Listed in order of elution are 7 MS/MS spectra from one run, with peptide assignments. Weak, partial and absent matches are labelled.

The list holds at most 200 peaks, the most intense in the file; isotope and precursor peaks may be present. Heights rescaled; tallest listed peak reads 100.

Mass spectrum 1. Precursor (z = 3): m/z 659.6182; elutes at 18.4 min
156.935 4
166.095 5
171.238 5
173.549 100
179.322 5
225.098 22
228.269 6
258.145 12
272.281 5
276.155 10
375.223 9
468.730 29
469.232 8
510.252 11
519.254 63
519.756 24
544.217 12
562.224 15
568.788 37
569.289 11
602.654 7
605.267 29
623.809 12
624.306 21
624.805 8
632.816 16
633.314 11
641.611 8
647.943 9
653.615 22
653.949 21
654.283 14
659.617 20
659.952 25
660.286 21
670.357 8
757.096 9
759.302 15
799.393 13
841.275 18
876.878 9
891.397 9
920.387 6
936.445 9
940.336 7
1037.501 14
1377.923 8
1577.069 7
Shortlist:
#1 HSSYSC[Trioxidation]QVTHEGHTVEK: 90%
Calculated mass: 1975.8330 Da; Mass error: -0.1 ppm
Marked peaks:
  276.155 y2+
  375.223 y3+
  670.357 y6+
  799.393 y7+
  936.445 y8+
  468.730 y8++
  1037.501 y9+
  519.254 y9++
  568.788 y10++
  632.816 y11++
  876.878 y15++
  920.387 y16++
  225.098 b2+
  562.224 b5+
  841.275 b7+
  258.145 y2-H2O+
  510.252 y9-H2O++
  623.809 y11-H2O++
  624.306 y11-NH3++
  544.217 b5-H2O+
  653.615 prec-H2O+++
  659.617 prec+++
  469.232 y8++ isotope
  519.756 y9++ isotope
  569.289 y10++ isotope
  624.805 y11-NH3++ isotope
  633.314 y11++ isotope
  653.949 prec-H2O+++ isotope
  654.283 prec-H2O+++ 2nd isotope
  659.952 prec+++ isotope
  660.286 prec+++ 2nd isotope

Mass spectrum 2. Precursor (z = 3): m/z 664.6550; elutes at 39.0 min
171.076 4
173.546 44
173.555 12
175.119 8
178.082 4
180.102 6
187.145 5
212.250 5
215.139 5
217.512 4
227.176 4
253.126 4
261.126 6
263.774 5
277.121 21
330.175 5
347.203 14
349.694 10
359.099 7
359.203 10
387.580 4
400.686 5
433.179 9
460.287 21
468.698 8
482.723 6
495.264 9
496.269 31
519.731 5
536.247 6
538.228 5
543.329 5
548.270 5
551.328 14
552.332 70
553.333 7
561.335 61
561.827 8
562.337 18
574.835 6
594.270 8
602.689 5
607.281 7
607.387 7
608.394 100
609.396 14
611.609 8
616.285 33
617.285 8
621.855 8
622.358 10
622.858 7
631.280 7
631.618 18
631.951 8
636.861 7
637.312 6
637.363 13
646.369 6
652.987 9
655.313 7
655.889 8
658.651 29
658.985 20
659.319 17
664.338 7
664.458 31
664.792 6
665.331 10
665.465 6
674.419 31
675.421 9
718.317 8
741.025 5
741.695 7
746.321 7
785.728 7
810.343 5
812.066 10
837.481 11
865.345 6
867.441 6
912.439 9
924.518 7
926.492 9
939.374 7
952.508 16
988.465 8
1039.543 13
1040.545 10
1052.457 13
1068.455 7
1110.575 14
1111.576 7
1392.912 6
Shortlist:
#1 QSNNKYM[Oxidation]ASS[Formyl]YLTLTAR: 65%
#2 QSNNKYM[Oxidation]AS[Formyl]SYLTLTAR: 25%
Too few site-determining ions to place the modification firmly.
Marked peaks for the first candidate:
  175.119 y1+
  347.203 y3+
  460.287 y4+
  561.335 y5+
  674.419 y6+
  837.481 y7+
  952.508 y8+
  1039.543 y9+
  1110.575 y10+
  330.175 y3-NH3+
  543.329 y5-H2O+
  718.317 b6-NH3+
  865.345 b7-NH3+
  433.179 b7-NH3++
  468.698 b8-NH3++
  658.651 prec-H2O+++
  562.337 y5+ isotope
  658.985 prec-H2O+++ isotope
  659.319 prec-H2O+++ 2nd isotope
  675.421 y6+ isotope
  1040.545 y9+ isotope
  1111.576 y10+ isotope

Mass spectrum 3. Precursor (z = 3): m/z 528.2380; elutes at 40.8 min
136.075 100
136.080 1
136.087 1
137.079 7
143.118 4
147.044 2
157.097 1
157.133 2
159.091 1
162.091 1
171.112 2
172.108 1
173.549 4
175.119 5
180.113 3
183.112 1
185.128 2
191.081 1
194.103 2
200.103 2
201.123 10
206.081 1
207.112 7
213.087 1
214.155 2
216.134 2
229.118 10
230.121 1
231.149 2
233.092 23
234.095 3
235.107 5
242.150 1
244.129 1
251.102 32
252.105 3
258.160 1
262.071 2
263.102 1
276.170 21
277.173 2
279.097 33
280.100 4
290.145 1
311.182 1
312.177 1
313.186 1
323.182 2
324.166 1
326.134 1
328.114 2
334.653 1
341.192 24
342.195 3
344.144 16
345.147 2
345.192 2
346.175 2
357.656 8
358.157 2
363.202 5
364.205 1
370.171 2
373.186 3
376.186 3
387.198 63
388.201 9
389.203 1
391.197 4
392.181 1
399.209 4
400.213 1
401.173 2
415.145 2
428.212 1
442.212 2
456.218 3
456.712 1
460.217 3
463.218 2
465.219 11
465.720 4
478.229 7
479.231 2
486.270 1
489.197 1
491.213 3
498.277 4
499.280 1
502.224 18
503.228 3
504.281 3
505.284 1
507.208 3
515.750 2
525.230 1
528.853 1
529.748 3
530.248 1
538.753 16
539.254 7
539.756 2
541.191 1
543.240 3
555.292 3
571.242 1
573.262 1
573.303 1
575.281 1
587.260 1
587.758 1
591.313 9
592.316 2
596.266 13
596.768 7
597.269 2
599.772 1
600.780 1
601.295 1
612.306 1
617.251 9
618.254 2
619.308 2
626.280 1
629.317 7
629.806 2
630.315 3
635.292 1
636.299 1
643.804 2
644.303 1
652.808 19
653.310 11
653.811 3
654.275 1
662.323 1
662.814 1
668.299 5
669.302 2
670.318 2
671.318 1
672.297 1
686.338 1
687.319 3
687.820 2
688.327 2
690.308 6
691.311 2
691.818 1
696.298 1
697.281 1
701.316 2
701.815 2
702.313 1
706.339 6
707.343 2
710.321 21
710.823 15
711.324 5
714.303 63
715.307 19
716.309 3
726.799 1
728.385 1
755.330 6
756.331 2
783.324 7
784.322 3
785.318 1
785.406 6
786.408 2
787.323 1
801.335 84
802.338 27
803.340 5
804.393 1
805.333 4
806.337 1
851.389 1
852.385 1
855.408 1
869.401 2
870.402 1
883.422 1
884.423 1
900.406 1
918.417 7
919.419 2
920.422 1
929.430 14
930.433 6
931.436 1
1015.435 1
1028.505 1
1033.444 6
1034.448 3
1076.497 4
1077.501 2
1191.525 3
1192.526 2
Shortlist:
#1 YDLDFKSPDDPS[Formyl]R: 90%
Calculated mass: 1581.6947 Da; Mass error: -1.6 ppm; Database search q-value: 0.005; Taxon: Mus musculus
Marked peaks:
  175.119 y1+
  290.145 y2+
  387.198 y3+
  194.103 y3++
  502.224 y4+
  617.251 y5+
  714.303 y6+
  357.656 y6++
  801.335 y7+
  401.173 y7++
  929.430 y8+
  465.219 y8++
  1076.497 y9+
  538.753 y9++
  1191.525 y10+
  596.266 y10++
  652.808 y11++
  710.321 y12++
  279.097 b2+
  392.181 b3+
  507.208 b4+
  654.275 b5+
  869.401 b7+
  370.171 y3-NH3+
  696.298 y6-H2O+
  697.281 y6-NH3+
  783.324 y7-H2O+
  456.218 y8-H2O++
  587.260 y10-H2O++
  643.804 y11-H2O++
  701.316 y12-H2O++
  489.197 b4-H2O+
  851.389 b7-H2O+
  251.102 a2+
  626.280 a5+
  201.123 internal DL-CO
  213.087 internal PD
  216.134 internal KS
  229.118 internal DL
  235.107 internal DF-CO
  263.102 internal DF
  276.170 internal FK
  313.186 internal KSP
  328.114 internal PDD
  344.144 internal DLD
  345.192 internal FKS-H2O
  363.202 internal FKS
  376.186 internal LDF
  391.197 internal DFK
  415.145 internal SPDD
  428.212 internal KSPD
  478.229 internal DFKS
  491.213 internal DLDF
  504.281 internal LDFK
  136.075 imm Y
  137.079 imm Y isotope
  230.121 internal DL isotope
  252.105 a2+ isotope
  277.173 internal FK isotope
  280.100 b2+ isotope
  345.147 internal DLD isotope
  358.157 y6++ isotope
  364.205 internal FKS isotope
  388.201 y3+ isotope
  389.203 y3+ 2nd isotope
  465.720 y8++ isotope
  479.231 internal DFKS isotope
  503.228 y4+ isotope
  505.284 internal LDFK isotope
  539.254 y9++ isotope
  539.756 y9++ 2nd isotope
  587.758 y10-H2O++ isotope
  596.768 y10++ isotope
  597.269 y10++ 2nd isotope
  618.254 y5+ isotope
  644.303 y11-H2O++ isotope
  653.310 y11++ isotope
  653.811 y11++ 2nd isotope
  701.815 y12-H2O++ isotope
  702.313 y12-H2O++ 2nd isotope
  710.823 y12++ isotope
  711.324 y12++ 2nd isotope
  715.307 y6+ isotope
  716.309 y6+ 2nd isotope
  784.322 y7-H2O+ isotope
  802.338 y7+ isotope
  803.340 y7+ 2nd isotope
  852.385 b7-H2O+ isotope
  870.402 b7+ isotope
  930.433 y8+ isotope
  931.436 y8+ 2nd isotope
  1077.501 y9+ isotope
  1192.526 y10+ isotope

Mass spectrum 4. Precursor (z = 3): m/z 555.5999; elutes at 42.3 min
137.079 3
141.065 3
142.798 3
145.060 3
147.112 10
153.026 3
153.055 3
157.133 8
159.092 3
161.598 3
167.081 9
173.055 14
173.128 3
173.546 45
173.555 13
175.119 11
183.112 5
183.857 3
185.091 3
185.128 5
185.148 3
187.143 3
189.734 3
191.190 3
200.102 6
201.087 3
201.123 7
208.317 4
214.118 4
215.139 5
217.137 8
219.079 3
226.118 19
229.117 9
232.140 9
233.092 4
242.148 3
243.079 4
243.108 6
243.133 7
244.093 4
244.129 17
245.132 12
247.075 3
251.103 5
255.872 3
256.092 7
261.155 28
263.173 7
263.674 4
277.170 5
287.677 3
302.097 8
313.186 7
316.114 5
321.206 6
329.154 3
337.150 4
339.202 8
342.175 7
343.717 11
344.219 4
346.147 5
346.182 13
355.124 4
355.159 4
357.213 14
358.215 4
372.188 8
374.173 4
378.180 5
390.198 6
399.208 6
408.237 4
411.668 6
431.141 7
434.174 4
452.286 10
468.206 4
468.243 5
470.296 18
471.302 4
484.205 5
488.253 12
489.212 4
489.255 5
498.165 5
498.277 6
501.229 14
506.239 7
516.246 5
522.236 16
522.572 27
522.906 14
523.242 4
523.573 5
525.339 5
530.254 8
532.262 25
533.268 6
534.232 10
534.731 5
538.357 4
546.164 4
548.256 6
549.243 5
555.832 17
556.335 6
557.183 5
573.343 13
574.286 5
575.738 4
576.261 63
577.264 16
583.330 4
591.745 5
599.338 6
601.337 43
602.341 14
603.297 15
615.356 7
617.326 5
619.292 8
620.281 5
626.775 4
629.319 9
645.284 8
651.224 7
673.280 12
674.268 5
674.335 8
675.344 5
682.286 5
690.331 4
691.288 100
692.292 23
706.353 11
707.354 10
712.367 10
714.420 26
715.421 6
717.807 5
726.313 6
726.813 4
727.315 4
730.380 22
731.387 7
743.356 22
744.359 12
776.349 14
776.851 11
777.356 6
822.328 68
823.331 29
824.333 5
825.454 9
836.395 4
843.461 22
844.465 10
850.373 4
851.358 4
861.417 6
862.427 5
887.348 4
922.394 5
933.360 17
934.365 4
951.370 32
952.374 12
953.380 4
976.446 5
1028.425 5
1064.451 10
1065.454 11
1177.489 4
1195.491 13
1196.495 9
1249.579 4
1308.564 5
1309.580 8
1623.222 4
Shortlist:
#1 IDKLMIEMDGT[Formyl]ENK: 90%
Calculated mass: 1663.7797 Da; Mass error: -1.1 ppm; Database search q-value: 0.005
Marked peaks:
  147.112 y1+
  261.155 y2+
  390.198 y3+
  576.261 y5+
  691.288 y6+
  346.147 y6++
  822.328 y7+
  411.668 y7++
  951.370 y8+
  1064.451 y9+
  1195.491 y10+
  776.349 y13++
  229.117 b2+
  357.213 b3+
  470.296 b4+
  601.337 b5+
  714.420 b6+
  843.461 b7+
  244.129 y2-NH3+
  372.188 y3-H2O+
  501.229 y4-H2O+
  673.280 y6-H2O+
  933.360 y8-H2O+
  1177.489 y10-H2O+
  339.202 b3-H2O+
  452.286 b4-H2O+
  583.330 b5-H2O+
  825.454 b7-H2O+
  201.123 a2+
  573.343 a5+
  145.060 internal DG-CO
  173.055 internal DG
  215.139 internal IE-CO
  217.137 internal LM-CO
  219.079 internal MD-CO
  243.133 internal IE
  244.093 internal EN
  245.132 internal LM
  247.075 internal MD
  302.097 internal DGT[Formyl]
  316.114 internal GT[Formyl]E
  358.215 internal LMI
  374.173 internal MIE
  431.141 internal DGT[Formyl]E
  488.253 internal DKLM
  471.302 b4+ isotope
  489.255 internal DKLM isotope
  577.264 y5+ isotope
  602.341 b5+ isotope
  692.292 y6+ isotope
  715.421 b6+ isotope
  776.851 y13++ isotope
  777.356 y13++ 2nd isotope
  823.331 y7+ isotope
  824.333 y7+ 2nd isotope
  844.465 b7+ isotope
  934.365 y8-H2O+ isotope
  952.374 y8+ isotope
  953.380 y8+ 2nd isotope
  1065.454 y9+ isotope
  1196.495 y10+ isotope

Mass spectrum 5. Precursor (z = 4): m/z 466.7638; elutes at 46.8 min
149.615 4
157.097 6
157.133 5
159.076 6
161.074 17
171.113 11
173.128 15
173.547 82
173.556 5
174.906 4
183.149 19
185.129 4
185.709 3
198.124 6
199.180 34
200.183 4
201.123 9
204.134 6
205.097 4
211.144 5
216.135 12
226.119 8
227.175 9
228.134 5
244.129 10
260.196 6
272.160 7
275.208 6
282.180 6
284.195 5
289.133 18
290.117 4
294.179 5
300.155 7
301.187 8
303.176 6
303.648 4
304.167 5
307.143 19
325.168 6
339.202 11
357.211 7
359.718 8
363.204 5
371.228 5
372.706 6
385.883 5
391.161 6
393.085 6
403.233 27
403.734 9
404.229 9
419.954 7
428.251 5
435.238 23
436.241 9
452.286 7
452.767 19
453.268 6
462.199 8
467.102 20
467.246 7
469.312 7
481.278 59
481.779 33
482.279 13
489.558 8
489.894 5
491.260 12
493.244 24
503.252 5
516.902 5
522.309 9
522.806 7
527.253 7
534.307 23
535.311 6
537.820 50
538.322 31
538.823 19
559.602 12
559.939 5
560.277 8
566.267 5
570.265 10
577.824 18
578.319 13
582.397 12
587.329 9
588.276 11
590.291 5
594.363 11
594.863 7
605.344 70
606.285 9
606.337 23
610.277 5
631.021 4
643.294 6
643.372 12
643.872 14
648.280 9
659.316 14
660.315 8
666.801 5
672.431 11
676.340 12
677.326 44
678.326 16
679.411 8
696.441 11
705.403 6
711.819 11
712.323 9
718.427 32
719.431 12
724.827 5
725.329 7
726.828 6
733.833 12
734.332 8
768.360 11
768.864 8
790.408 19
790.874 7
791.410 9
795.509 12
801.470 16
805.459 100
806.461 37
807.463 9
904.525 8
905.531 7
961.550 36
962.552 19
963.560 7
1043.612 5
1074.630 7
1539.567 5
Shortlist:
#1 ISVNDFIIKASALAC[Carbamidomethyl]LK via the M+1 peak: 30%
#2 ISVN[Deamidated]DFIIKASALAC[Carbamidomethyl]LK: 15%
Either deamidation, or the instrument picked a heavier isotope.
Marked peaks for the first candidate:
  260.196 y2+
  491.260 y4+
  961.550 y9+
  481.278 y9++
  1074.630 y10+
  537.820 y10++
  594.363 y11++
  201.123 b2+
  372.706 y7-H2O++
  282.180 b3-H2O+
  173.128 a2+
  481.779 y9++ isotope
  482.279 y9++ 2nd isotope
  538.322 y10++ isotope
  538.823 y10++ 2nd isotope
  594.863 y11++ isotope
  962.552 y9+ isotope
  963.560 y9+ 2nd isotope

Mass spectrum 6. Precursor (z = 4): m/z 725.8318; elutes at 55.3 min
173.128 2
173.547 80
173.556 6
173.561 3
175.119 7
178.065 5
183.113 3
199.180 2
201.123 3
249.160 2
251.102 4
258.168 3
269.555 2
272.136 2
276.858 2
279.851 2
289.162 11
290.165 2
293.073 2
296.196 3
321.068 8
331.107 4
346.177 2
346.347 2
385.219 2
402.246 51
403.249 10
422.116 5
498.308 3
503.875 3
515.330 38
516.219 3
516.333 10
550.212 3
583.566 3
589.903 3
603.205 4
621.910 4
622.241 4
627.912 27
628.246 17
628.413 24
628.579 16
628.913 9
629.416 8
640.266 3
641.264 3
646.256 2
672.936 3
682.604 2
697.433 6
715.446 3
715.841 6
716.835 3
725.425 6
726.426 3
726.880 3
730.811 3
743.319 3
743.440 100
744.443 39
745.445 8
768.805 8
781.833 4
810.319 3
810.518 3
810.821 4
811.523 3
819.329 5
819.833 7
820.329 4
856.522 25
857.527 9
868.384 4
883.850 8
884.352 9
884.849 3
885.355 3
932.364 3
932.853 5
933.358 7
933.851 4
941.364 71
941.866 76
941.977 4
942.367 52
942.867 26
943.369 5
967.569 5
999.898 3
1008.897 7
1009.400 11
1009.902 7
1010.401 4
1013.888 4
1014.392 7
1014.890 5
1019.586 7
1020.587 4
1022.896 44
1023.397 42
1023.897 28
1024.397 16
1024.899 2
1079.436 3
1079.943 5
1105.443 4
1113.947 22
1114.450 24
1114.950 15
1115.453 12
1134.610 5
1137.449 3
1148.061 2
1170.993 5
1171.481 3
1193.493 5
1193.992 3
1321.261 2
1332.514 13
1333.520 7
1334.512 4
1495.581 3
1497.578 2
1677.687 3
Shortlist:
#1 C[Carbamidomethyl]C[Carbamidomethyl]TKPESERMPC[Carbamidomethyl]TEDYLS[Formyl]LILNR: 90%
Calculated mass: 2899.2973 Da; Mass error: +0.3 ppm; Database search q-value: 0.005; Taxon: Bos taurus
Marked peaks:
  175.119 y1+
  289.162 y2+
  402.246 y3+
  515.330 y4+
  258.168 y4++
  743.440 y6+
  856.522 y7+
  1019.586 y8+
  1134.610 y9+
  321.068 b2+
  422.116 b3+
  550.212 b4+
  640.266 b10++
  768.805 b12++
  819.329 b13++
  883.850 b14++
  941.364 b15++
  627.912 b15+++
  1022.896 b16++
  1079.436 b17++
  1193.493 b19++
  272.136 y2-NH3+
  385.219 y3-NH3+
  498.308 y4-NH3+
  810.319 b13-H2O++
  810.821 b13-NH3++
  932.364 b15-H2O++
  932.853 b15-NH3++
  1013.888 b16-H2O++
  293.073 a2+
  603.205 internal PC[Carbamidomethyl]TED
  290.165 y2+ isotope
  403.249 y3+ isotope
  516.333 y4+ isotope
  628.246 b15+++ isotope
  628.579 b15+++ 2nd isotope
  628.913 b15+++ 3rd isotope
  744.443 y6+ isotope
  745.445 y6+ 2nd isotope
  819.833 b13++ isotope
  820.329 b13++ 2nd isotope
  857.527 y7+ isotope
  884.352 b14++ isotope
  884.849 b14++ 2nd isotope
  885.355 b14++ 3rd isotope
  933.358 b15-NH3++ isotope
  941.866 b15++ isotope
  942.367 b15++ 2nd isotope
  942.867 b15++ 3rd isotope
  1014.392 b16-H2O++ isotope
  1014.890 b16-H2O++ 2nd isotope
  1020.587 y8+ isotope
  1023.397 b16++ isotope
  1023.897 b16++ 2nd isotope
  1024.397 b16++ 3rd isotope
  1079.943 b17++ isotope
  1193.992 b19++ isotope

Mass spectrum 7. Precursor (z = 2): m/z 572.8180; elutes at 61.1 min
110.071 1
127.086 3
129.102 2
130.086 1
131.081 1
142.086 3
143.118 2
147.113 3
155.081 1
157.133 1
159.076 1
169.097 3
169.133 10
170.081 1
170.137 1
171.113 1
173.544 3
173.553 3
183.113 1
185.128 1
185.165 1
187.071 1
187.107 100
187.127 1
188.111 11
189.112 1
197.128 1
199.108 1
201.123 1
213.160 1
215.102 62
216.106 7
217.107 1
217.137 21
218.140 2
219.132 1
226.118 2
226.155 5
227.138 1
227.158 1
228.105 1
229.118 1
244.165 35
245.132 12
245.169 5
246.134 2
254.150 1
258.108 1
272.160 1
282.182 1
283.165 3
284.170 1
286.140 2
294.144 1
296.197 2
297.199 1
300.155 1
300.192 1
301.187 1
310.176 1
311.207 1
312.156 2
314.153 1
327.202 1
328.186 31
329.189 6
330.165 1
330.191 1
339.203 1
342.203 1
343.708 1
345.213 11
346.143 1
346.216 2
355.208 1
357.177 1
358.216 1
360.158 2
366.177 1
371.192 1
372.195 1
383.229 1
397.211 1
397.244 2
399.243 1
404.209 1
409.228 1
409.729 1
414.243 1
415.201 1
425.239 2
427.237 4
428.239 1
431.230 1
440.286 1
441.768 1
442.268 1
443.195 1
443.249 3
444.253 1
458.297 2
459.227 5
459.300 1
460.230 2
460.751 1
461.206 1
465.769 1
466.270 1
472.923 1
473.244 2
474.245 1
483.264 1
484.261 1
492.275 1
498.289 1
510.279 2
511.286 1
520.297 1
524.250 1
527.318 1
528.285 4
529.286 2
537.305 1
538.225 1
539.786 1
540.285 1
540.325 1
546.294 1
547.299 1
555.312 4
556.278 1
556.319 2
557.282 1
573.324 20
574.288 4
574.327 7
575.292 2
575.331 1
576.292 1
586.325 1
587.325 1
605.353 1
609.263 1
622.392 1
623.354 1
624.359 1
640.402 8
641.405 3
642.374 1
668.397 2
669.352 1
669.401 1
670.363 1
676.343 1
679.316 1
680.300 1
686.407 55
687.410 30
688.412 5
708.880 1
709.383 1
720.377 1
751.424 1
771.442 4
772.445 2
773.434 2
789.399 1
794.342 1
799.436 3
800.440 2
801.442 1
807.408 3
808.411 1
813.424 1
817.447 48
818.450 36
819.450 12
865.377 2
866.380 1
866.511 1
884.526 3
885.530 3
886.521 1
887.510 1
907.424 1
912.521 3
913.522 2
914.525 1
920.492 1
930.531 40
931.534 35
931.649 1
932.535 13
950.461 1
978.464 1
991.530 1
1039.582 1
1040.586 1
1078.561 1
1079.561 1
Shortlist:
#1 DVLMIS[Formyl]LTPK: 90%
Calculated mass: 1143.6209 Da; Mass error: +0.4 ppm; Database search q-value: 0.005
Marked peaks:
  147.113 y1+
  244.165 y2+
  345.213 y3+
  458.297 y4+
  686.407 y6+
  343.708 y6++
  817.447 y7+
  409.228 y7++
  930.531 y8+
  465.769 y8++
  215.102 b2+
  328.186 b3+
  459.227 b4+
  129.102 y1-H2O+
  130.086 y1-NH3+
  226.155 y2-H2O+
  227.138 y2-NH3+
  327.202 y3-H2O+
  440.286 y4-H2O+
  555.312 y5-H2O+
  668.397 y6-H2O+
  799.436 y7-H2O+
  912.521 y8-H2O+
  310.176 b3-H2O+
  187.107 a2+
  300.192 a3+
  431.230 a4+
  171.113 internal TP-CO
  185.165 internal VL-CO
  199.108 internal TP
  201.123 internal IS[Formyl]-CO
  213.160 internal VL
  217.137 internal LM-CO
  229.118 internal IS[Formyl]
  245.132 internal LM
  312.156 internal S[Formyl]LT-H2O
  330.165 internal S[Formyl]LT
  342.203 internal IS[Formyl]L
  358.216 internal LMI
  360.158 internal MIS[Formyl]
  443.249 internal IS[Formyl]LT
  473.244 internal LMIS[Formyl]
  188.111 a2+ isotope
  189.112 a2+ 2nd isotope
  216.106 b2+ isotope
  217.107 b2+ 2nd isotope
  218.140 internal LM-CO isotope
  227.158 y2-H2O+ isotope
  245.169 y2+ isotope
  246.134 internal LM isotope
  329.189 b3+ isotope
  330.191 b3+ 2nd isotope
  346.216 y3+ isotope
  409.729 y7++ isotope
  444.253 internal IS[Formyl]LT isotope
  459.300 y4+ isotope
  460.230 b4+ isotope
  466.270 y8++ isotope
  474.245 internal LMIS[Formyl] isotope
  556.319 y5-H2O+ isotope
  669.401 y6-H2O+ isotope
  687.410 y6+ isotope
  688.412 y6+ 2nd isotope
  800.440 y7-H2O+ isotope
  801.442 y7-H2O+ 2nd isotope
  818.450 y7+ isotope
  819.450 y7+ 2nd isotope
  913.522 y8-H2O+ isotope
  914.525 y8-H2O+ 2nd isotope
  931.534 y8+ isotope
  932.535 y8+ 2nd isotope

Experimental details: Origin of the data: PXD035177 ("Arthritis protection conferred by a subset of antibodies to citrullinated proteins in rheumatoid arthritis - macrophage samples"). Organism(s): Mus musculus. The sample: material: macrophage protein extract; treatment: LPS stimulation overnight; dose: 500 ng/ml LPS; extract: immunoprecipitation with biotinylated monoclonal antibody. The peptides come from proteins digested with trypsin. Instrument and fragmentation method: Orbitrap Fusion Lumos, HCD.